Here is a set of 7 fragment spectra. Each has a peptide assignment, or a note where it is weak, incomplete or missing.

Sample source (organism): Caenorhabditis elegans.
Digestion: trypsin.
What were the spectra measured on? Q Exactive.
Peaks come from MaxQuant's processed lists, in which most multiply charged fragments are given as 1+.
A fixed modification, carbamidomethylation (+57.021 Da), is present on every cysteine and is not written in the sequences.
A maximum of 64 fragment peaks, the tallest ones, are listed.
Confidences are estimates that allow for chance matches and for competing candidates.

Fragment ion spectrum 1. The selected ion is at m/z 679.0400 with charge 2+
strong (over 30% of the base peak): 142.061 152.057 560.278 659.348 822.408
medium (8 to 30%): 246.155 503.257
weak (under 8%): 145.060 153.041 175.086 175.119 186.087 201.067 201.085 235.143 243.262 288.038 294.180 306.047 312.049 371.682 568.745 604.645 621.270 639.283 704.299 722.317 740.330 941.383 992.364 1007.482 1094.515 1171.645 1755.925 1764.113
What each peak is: no ion series assigned
Peptide candidates: no confident match
Precursor neutral mass: 1356.065 Da

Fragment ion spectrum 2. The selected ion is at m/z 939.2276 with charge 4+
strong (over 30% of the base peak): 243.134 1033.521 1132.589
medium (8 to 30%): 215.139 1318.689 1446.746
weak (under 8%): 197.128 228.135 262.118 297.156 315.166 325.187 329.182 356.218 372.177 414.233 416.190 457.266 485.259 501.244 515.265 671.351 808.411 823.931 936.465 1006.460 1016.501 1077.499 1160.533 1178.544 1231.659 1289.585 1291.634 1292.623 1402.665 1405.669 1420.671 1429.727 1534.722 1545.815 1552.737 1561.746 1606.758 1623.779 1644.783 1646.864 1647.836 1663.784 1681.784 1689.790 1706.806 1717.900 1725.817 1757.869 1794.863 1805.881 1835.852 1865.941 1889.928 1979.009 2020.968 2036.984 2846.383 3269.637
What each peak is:
1033.521: y9
243.134: b2
1132.589: b10
1318.689: y12
1446.746: y13
215.139: a2
356.218: b3
3269.637: y30
1231.659: y11
1429.727: y13-NH3
1545.815: y14
485.259: b4
808.411: y6
1717.900: y16
671.351: y5
325.187: internal-PVQ
936.465: y8
1979.009: y18
2036.984: b18
1889.928: b17
372.177: internal-EIE
1644.783: b15-H2O
1757.869: b16-H2O
228.135: internal-VQ
197.128: internal-PV
1646.864: y15
297.156: internal-QVS-H2O
823.931: y15^2
315.166: internal-QVS
457.266: a4
262.118: internal-NF
2846.383: y26
329.182: internal-TLN
1561.746: b14
1016.501: y9-NH3
414.233: internal-VQVS
501.244: y3
Peptide candidates:
* LEIEPVQVSHDQDATLNFATVQSVVPGAHGLYYR (prob. 0.99)
Modified residues: none; Error: +0.4 ppm; Bond coverage: 19 of 33; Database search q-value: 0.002; Protein's organism: Caenorhabditis elegans; Precursor neutral mass: 3752.881 Da

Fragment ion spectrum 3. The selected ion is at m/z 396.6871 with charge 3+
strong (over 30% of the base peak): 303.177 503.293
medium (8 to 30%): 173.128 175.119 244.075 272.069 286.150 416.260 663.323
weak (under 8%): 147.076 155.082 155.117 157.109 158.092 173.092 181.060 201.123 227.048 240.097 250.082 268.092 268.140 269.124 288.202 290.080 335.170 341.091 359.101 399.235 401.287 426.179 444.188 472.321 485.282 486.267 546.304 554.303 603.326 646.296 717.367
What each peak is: no ion series assigned
Peptide candidates: not identified
Precursor neutral mass: 1187.039 Da

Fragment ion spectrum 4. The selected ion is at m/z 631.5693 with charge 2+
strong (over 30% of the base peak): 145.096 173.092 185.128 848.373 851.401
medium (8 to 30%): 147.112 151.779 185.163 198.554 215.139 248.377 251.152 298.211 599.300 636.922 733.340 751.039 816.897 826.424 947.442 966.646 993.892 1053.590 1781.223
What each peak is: no ion series assigned
Peptide candidates: unassigned
Precursor neutral mass: 1261.124 Da

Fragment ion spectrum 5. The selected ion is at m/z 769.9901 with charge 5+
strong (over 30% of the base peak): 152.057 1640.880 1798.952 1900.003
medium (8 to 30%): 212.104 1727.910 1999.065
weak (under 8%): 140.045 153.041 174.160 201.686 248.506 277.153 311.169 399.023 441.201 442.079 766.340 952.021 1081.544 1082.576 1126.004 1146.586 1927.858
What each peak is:
1900.003: y19
1640.880: y16
1798.952: y18
1999.065: y20
1727.910: y17
212.104: internal-NP
311.169: internal-PNV
Peptide candidates:
* EIGRGTQGSSSANPNVEYVTASPNSPRPLPGPVAEGPR (prob. 0.60)
Precursor neutral mass: 3844.914 Da

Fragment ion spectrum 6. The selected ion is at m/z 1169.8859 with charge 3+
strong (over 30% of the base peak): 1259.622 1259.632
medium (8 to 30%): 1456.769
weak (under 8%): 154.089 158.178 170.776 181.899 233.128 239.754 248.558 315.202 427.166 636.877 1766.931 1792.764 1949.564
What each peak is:
1259.632: y11
1792.764: b15
315.202: y3
Peptide candidates:
* FSATQALDHEWFTEEPYPVPPEEFPTFPAK (prob. 0.60)
Precursor neutral mass: 3506.636 Da

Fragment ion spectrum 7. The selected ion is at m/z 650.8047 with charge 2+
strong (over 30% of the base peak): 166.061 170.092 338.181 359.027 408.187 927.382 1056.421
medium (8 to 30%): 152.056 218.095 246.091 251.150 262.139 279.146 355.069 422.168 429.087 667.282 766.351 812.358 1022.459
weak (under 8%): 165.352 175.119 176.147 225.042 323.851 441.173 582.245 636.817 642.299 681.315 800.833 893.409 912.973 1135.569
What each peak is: no ion series assigned
Peptide candidates: none found
Precursor neutral mass: 1299.595 Da